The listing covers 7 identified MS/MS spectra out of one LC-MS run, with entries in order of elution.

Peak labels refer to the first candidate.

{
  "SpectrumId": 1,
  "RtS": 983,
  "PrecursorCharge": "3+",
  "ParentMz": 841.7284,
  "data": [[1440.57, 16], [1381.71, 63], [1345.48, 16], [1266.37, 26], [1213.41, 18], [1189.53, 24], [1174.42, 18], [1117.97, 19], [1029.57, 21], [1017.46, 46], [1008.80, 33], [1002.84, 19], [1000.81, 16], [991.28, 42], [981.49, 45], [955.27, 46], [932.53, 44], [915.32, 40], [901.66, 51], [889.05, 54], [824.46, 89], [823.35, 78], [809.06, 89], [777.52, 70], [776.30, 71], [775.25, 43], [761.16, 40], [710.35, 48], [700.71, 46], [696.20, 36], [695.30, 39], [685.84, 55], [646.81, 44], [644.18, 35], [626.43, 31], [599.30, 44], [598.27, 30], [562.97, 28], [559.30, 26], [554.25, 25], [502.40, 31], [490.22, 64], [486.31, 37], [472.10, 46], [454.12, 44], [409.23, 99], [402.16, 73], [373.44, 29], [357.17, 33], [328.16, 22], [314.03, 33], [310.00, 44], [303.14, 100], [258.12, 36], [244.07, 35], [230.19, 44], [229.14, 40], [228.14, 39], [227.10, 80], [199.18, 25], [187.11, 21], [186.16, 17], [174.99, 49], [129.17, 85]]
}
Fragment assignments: b2 at 230.19 | y5 at 490.22 | b5 at 559.30 | b14++ at 761.16 | b17++ at 889.05 | b18++ at 932.53 | b20++ at 1017.46 | b23++ at 1174.42 | b11-NH3 at 1189.53
Sequences that fit: {"TKEAEKSETSDSNLNAASVAPESSA": "90%"}

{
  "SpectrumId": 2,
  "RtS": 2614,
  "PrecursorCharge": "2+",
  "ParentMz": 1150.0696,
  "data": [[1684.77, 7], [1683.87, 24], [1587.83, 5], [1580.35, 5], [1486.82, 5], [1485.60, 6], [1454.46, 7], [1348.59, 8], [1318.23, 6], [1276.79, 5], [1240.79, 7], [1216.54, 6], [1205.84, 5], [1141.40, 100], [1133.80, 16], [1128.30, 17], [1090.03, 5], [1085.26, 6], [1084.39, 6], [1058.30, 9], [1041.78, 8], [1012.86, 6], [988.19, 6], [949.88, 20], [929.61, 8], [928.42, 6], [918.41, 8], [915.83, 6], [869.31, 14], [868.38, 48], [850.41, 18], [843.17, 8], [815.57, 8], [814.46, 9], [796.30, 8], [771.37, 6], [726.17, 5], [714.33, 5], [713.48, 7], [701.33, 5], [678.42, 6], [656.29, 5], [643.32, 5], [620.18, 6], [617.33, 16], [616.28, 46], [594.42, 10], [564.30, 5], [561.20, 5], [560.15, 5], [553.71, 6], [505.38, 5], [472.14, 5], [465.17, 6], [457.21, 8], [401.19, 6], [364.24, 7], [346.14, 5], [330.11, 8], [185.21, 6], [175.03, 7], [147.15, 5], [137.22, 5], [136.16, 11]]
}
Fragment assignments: imm Y at 136.16 | y1 at 175.03 | b2 at 185.21 | b4 at 401.19 | y5 at 616.28 | y5 M+1 at 617.33 | b8 at 713.48 | b9-H2O at 796.30 | b9 at 814.46 | y7-H2O at 850.41 | y7 at 868.38 | y7 M+1 at 869.31 | y17++ at 949.88 | y19++ at 1058.30 | precursor-H2O++ at 1141.40 | y12 at 1485.60 | b16 at 1683.87 | b16 M+1 at 1684.77
Sequences that fit: {"AISELAGATLPYEDHDGVRER": "90%"}

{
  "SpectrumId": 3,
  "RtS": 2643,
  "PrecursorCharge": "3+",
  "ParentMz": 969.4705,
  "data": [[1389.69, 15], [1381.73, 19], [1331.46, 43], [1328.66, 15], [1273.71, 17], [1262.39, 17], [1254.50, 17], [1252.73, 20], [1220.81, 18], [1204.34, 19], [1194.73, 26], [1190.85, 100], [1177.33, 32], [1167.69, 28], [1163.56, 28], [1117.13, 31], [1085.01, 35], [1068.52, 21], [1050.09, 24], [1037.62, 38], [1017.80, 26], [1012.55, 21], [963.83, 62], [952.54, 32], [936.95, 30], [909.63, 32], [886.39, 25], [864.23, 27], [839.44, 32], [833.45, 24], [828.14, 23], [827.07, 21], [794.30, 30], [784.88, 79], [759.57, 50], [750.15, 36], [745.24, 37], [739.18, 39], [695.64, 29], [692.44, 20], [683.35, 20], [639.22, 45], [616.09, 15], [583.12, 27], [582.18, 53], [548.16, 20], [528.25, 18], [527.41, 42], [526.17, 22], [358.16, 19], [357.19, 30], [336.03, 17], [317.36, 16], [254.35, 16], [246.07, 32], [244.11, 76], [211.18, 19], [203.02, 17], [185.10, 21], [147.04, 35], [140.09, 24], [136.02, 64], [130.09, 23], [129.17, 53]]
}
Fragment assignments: a1 or y1-H2O at 129.17 | imm Y at 136.02 | y1 at 147.04 | y2 at 246.07 | y5 at 527.41 | y5 M+1 at 528.25 | b4 at 582.18 | b4 M+1 at 583.12 | b5 at 639.22 | b18+++ at 692.44 | b13++ or y12++ at 695.64 | b20+++ at 745.24 | y13++ or b14++ at 759.57 | b21+++ at 794.30 | b15++ at 828.14 | b23+++ at 864.23 | b16++ at 909.63 | b10 at 1068.52 | b20++ at 1117.13 | y22++ at 1163.56 | b21++ at 1190.85 | y23++ at 1220.81 | y11 at 1252.73 | b24++ at 1331.46 | y12 at 1389.69
Sequences that fit: {"RYFDGSGGNNHALQHYQETGFPLAVK": "99%"}

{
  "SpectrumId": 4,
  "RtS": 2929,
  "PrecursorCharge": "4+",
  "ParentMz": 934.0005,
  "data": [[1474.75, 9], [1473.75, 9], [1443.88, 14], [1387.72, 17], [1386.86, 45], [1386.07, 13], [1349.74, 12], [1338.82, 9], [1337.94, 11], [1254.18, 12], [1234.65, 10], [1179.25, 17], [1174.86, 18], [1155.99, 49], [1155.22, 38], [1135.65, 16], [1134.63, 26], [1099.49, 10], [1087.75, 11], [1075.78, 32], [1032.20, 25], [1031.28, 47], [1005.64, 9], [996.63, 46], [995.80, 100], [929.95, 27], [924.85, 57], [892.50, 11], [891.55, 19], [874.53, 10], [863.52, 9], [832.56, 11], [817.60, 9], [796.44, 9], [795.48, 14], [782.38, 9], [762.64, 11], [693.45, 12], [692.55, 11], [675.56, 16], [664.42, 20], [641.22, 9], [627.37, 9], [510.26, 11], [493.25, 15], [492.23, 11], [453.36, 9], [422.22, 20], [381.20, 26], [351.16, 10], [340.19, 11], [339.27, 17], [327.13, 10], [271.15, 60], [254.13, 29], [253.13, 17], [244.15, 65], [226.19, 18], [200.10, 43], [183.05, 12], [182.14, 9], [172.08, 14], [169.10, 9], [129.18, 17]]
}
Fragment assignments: y1-H2O at 129.18 | a2 at 172.08 | b2-H2O at 182.14 | b2-NH3 at 183.05 | b2 at 200.10 | y2-H2O at 226.19 | y2 at 244.15 | b3-H2O at 253.13 | b3-NH3 at 254.13 | b3 at 271.15 | y3-H2O at 339.27 | b4-NH3 at 351.16 | b5-NH3 at 422.22 | b6-H2O at 492.23 | b6-NH3 at 493.25 | b6 at 510.26 | y6 at 627.37 | y14++ at 675.56 | b15++ at 693.45 | y8 at 795.48 | y8 M+1 at 796.44 | y16++ at 832.56 | b19-H2O++ at 863.52 | y28+++ at 924.85 | y19++ at 995.80 | y20++ at 1031.28 | y21++ at 1087.75 | y11 at 1134.63 | y11 M+1 at 1135.65 | y35+++ at 1155.22 | y23++ at 1174.86 | y27++ at 1337.94 | y14 at 1349.74 | y28++ at 1386.07
Sequences that fit: {"QAAPAAPLKNPPASASSIAPQTWQGSAPNKPAAQAIPK": "90%"}

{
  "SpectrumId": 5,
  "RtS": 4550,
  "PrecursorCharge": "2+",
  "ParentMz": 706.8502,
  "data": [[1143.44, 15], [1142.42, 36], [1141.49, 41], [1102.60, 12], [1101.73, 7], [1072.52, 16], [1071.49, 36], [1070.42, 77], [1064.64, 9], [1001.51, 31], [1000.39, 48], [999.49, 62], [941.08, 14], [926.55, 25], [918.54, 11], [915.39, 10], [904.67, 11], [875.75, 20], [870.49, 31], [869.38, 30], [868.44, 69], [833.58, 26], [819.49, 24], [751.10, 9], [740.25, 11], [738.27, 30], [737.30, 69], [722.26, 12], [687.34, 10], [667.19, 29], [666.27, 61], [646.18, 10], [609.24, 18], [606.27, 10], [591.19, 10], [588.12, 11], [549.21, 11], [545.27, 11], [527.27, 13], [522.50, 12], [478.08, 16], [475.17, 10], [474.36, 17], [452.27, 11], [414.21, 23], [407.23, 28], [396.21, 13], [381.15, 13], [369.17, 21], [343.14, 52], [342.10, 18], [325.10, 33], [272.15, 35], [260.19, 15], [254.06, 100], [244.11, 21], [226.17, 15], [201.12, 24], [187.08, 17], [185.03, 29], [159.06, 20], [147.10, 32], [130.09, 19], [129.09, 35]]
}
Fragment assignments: y1-H2O at 129.09 | y1 at 147.10 | b2 at 159.06 | a3 at 244.11 | b3-H2O at 254.06 | y2 at 260.19 | b3 at 272.15 | b4-H2O at 325.10 | b4 at 343.14 | y7++ at 369.17 | b5-H2O at 396.21 | y3 at 407.23 | b5 at 414.21 | b6-H2O at 527.27 | b6 at 545.27 | y5 at 609.24 | y6 at 666.27 | y6 M+1 at 667.19 | y7 at 737.30 | y7 M+1 at 738.27 | y8 at 868.44 | y8 M+1 at 869.38 | y9 at 999.49 | y9 M+1 at 1000.39 | y10 at 1070.42 | y10 M+1 at 1071.49 | y11 at 1141.49 | y11 M+1 at 1142.42
Sequences that fit: {"ASLAAMMAGSDFIK": "99%"}

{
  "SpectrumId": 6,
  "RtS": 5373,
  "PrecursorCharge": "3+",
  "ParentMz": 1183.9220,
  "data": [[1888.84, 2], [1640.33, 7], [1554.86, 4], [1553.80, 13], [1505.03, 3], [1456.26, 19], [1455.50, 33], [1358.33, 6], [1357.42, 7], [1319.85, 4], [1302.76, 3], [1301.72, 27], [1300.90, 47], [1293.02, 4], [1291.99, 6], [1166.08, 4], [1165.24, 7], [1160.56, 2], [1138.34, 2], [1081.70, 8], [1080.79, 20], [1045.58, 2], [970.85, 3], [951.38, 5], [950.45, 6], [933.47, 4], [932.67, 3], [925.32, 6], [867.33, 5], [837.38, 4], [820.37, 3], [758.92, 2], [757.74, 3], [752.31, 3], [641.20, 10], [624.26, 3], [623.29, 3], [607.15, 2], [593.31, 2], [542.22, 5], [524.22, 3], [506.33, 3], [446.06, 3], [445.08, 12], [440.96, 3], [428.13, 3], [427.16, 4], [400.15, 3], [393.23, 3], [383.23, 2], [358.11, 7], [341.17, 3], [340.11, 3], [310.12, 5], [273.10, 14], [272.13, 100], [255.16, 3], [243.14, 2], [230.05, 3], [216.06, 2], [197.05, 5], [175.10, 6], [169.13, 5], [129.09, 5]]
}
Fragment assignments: y1 at 175.10 | b2 at 230.05 | y2-NH3 at 255.16 | y2 at 272.13 | b3-H2O at 340.11 | b3 at 358.11 | b4-H2O at 427.16 | b4 at 445.08 | b4 M+1 at 446.06 | b5 at 542.22 | b6-H2O at 623.29 | b6 at 641.20 | b8-NH3 at 820.37 | b8 at 837.38 | b9-NH3 at 933.47 | b9 at 950.45 | y18++ at 1080.79 | y22++ at 1300.90 | y23++ at 1357.42 | y25++ at 1455.50 | y26++ at 1505.03 | y27++ at 1553.80
Sequences that fit: {"DNQSPVPVIPPMDPVDRQIEFMPTKAPYDPR": "90%"}

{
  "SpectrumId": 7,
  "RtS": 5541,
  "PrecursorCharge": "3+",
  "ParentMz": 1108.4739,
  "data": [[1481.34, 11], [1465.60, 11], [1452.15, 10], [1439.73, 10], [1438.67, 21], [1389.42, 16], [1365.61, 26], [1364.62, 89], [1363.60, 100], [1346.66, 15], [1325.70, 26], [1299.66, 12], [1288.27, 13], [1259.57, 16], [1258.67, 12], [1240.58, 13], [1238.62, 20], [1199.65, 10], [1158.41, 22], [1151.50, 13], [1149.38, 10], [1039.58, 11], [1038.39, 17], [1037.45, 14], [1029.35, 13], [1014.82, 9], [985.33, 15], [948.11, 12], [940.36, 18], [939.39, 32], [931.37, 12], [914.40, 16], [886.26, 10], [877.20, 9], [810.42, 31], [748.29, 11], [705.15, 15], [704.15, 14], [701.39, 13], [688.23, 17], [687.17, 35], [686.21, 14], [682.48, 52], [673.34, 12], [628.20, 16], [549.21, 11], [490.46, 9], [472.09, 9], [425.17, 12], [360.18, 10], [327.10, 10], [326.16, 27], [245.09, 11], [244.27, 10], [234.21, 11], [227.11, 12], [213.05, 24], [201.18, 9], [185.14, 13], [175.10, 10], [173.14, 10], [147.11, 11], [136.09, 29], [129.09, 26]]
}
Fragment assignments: y1-H2O at 129.09 | y1 at 147.11 | y2 at 234.21 | y5 at 549.21 | y12++ at 682.48 | b7-H2O at 686.21 | b7-NH3 or b14++ at 687.17 | b7 at 704.15 | y7 at 810.42 | b9 at 914.40 | b18++ at 931.37 | y8 at 939.39 | y8 M+1 at 940.36 | b10 at 985.33 | b20++ at 1029.35 | y9 at 1038.39 | y9 M+1 at 1039.58 | y10 at 1151.50 | b13-H2O at 1240.58 | y12 at 1363.60 | y12 M+1 at 1364.62
Sequences that fit: {"QSMDGNAPLASGEDEDDEVPDLVENFDEASK": "90%"}

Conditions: The sample analysed here came from Xenopus laevis. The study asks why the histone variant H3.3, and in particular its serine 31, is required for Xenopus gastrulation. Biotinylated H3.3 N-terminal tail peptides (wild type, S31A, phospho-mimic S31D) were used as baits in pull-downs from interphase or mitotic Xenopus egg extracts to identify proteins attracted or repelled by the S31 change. Recorded for this sample: material: egg extract; extract: biotinylated H3.3 N-terminal tail peptide pull-down, streptavidin beads. Proteolysis: trypsin. For these measurements the instrument was Orbitrap Fusion and fragmentation was done by HCD. MS2 resolution: low (0.5 m/z tolerance).